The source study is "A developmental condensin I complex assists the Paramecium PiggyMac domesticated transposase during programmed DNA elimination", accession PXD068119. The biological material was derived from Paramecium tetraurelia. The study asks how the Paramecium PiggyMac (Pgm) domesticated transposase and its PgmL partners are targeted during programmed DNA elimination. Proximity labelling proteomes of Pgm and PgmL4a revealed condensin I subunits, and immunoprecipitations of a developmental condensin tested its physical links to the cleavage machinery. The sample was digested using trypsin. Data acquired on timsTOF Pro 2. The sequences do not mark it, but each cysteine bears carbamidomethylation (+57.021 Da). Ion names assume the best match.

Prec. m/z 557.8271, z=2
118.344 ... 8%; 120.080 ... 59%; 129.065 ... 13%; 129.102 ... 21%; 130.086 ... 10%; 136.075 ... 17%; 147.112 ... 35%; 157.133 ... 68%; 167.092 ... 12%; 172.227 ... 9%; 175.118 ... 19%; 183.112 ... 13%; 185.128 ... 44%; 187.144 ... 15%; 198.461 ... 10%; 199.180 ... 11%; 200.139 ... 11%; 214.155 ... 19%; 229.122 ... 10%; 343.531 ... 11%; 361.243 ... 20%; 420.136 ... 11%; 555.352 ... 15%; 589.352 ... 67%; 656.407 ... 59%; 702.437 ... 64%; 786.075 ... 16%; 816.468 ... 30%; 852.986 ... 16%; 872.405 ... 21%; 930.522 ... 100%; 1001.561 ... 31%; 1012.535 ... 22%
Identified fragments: y1 (147.112) | y3 (361.243) | y5 (589.352) | y6 (702.437) | y8 (930.522) | y9 (1001.561) | b2 (185.128) | y1-H2O (129.102) | y1-NH3 (130.086) | a2 (157.133)
Peptide call: LANNLVETLK [high, 99%]
Mods: none
Formula: C49H87N13O16
Calculated monoisotopic mass: 1113.6394 Da
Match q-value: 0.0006
Neutral mass: 1113.640 Da
Order taken from the database: V6-E7, T8-L9